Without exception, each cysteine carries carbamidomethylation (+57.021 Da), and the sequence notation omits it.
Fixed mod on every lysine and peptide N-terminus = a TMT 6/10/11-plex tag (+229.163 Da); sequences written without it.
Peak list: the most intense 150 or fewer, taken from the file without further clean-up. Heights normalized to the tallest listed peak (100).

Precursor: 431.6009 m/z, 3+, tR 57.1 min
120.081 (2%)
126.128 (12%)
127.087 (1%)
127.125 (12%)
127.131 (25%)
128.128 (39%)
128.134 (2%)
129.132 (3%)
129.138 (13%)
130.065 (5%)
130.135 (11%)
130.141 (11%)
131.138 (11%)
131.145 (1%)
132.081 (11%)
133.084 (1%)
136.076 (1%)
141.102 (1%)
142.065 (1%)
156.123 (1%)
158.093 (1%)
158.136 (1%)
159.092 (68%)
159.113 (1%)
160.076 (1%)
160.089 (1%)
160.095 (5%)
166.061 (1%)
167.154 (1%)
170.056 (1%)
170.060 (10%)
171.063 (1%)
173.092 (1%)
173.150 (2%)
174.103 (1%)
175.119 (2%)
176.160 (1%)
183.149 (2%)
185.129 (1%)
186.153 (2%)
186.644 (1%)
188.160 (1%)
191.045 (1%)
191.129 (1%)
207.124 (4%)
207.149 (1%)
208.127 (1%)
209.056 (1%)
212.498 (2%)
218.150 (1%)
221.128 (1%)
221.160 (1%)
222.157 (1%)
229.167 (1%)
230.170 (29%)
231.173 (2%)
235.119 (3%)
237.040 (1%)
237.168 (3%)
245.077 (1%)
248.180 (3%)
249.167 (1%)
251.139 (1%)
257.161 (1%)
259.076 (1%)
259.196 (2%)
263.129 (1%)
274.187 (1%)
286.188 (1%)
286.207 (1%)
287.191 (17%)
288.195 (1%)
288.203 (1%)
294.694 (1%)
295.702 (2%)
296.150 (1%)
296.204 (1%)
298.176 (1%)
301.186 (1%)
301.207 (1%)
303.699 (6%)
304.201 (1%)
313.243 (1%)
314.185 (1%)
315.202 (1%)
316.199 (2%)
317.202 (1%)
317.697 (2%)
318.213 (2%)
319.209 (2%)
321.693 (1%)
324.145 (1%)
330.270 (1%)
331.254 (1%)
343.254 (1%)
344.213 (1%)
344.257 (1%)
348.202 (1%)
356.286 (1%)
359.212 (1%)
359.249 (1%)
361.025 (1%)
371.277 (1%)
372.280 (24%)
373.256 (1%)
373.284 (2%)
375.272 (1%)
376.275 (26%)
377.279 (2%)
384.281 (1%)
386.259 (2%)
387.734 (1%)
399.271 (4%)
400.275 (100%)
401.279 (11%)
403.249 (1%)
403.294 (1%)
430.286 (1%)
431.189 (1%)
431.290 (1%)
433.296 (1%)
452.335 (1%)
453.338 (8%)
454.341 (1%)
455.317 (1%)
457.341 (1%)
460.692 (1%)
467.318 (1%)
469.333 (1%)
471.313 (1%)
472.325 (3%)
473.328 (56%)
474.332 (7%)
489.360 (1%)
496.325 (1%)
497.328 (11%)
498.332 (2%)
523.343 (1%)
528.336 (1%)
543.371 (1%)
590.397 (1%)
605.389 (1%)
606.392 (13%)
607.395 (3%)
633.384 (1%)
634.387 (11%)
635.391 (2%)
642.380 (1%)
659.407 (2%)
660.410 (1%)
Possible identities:
* GLPHWPK (firm, 99%)
Mods: only the fixed ones; Chemical formula: C57[13C]8H99N13[15N]2O12; Error: +0.2 ppm; Bond coverage: 6 of 6; Organism: Mus musculus; Order taken from the database: none
Peak assignments: 126.128: tag reporter, 127.125: tag reporter, 127.131: tag reporter, 128.128: tag reporter, 128.134: tag reporter, 129.132: tag reporter, 129.138: tag reporter, 130.135: tag reporter, 130.141: tag reporter, 131.138: tag reporter, 131.145: tag reporter, 159.092: immonium W, 207.124: PH-CO internal, 208.127: PH-CO internal M+1, 230.170: cleaved tag, 231.173: cleaved tag M+1, 235.119: PH internal, 237.168: y2++, 259.196: a1, 287.191: b1, 288.195: b1 M+1, 296.150: HW-CO internal, 317.697: b4++, 321.693: y3-NH3++, 324.145: HW internal, 348.202: LPH internal, 359.249: y1-NH3, 372.280: a2, 373.284: a2 M+1, 376.275: y1, 377.279: y1 M+1, 400.275: b2, 401.279: b2 M+1, 455.317: y2-H2O, 469.333: a3, 473.328: y2, 474.332: y2 M+1, 497.328: b3, 498.332: b3 M+1, 606.392: a4, 607.395: a4 M+1, 634.387: b4, 635.391: b4 M+1, 642.380: y3-NH3, 659.407: y3, 660.410: y3 M+1

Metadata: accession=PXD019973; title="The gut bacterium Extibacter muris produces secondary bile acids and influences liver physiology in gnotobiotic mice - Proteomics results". Sample origin: Mus musculus. Proteins were proteolysed with trypsin. Which instrument? Q Exactive HF.